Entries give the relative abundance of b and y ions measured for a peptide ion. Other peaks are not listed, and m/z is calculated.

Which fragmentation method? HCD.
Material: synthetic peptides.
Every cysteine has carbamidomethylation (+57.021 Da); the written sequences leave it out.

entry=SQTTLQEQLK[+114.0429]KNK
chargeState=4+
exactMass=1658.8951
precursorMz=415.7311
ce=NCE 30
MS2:
1) m/z:131.081 height:3 id:y2++
2) m/z:147.113 height:27 id:y1+
3) m/z:216.098 height:100 id:b2+
4) m/z:261.156 height:33 id:y2+
5) m/z:316.198 height:5 id:y4++
6) m/z:317.146 height:22 id:b3+
7) m/z:372.740 height:15 id:y5++
8) m/z:377.216 height:4 id:y8+++
9) m/z:389.251 height:38 id:y3+
10) m/z:418.193 height:36 id:b4+
11) m/z:436.769 height:16 id:y6++
12) m/z:501.291 height:60 id:y7++
13) m/z:531.277 height:9 id:b5+
14) m/z:565.320 height:62 id:y8++
15) m/z:621.862 height:32 id:y9++
16) m/z:631.389 height:38 id:y4+
17) m/z:672.386 height:17 id:y10++
18) m/z:744.473 height:25 id:y5+
19) m/z:872.531 height:11 id:y6+
20) m/z:1001.574 height:6 id:y7+

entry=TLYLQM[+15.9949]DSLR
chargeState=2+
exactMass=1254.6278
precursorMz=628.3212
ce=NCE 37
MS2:
1) m/z:175.119 height:37 id:y1+
2) m/z:215.139 height:100 id:b2+
3) m/z:288.203 height:11 id:y2+
4) m/z:375.235 height:55 id:y3+
5) m/z:378.202 height:24 id:b3+
6) m/z:383.182 height:5 id:y6++
7) m/z:439.724 height:5 id:y7++
8) m/z:490.262 height:27 id:y4+
9) m/z:521.255 height:3 id:y8++
10) m/z:637.297 height:29 id:y5+
11) m/z:765.356 height:56 id:y6+
12) m/z:878.440 height:43 id:y7+
13) m/z:1041.503 height:32 id:y8+

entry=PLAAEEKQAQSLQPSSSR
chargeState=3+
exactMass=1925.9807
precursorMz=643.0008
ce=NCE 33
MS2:
1) m/z:175.119 height:4 id:y1+
2) m/z:211.144 height:29 id:b2+
3) m/z:262.151 height:2 id:y2+
4) m/z:267.138 height:8 id:y5++
5) m/z:282.181 height:18 id:b3+
6) m/z:349.183 height:4 id:y3+
7) m/z:353.218 height:6 id:b4+
8) m/z:436.215 height:6 id:y4+
9) m/z:469.751 height:1 id:b9++
10) m/z:482.261 height:4 id:b5+
11) m/z:533.268 height:100 id:y5+
12) m/z:533.780 height:1 id:b10++
13) m/z:577.296 height:3 id:b11++
14) m/z:611.304 height:7 id:b6+
15) m/z:658.849 height:7 id:y12++
16) m/z:661.326 height:27 id:y6+
17) m/z:723.371 height:4 id:y13++
18) m/z:739.398 height:3 id:b7+
19) m/z:774.410 height:11 id:y7+
20) m/z:787.892 height:3 id:y14++
21) m/z:823.411 height:8 id:y15++
22) m/z:858.929 height:28 id:y16++
23) m/z:861.442 height:27 id:y8+
24) m/z:867.457 height:3 id:b8+
25) m/z:915.471 height:12 id:y17++
26) m/z:938.494 height:3 id:b9+
27) m/z:989.501 height:13 id:y9+
28) m/z:1060.538 height:19 id:y10+
29) m/z:1066.553 height:2 id:b10+
30) m/z:1153.585 height:2 id:b11+
31) m/z:1188.597 height:12 id:y11+
32) m/z:1266.669 height:1 id:b12+
33) m/z:1316.692 height:3 id:y12+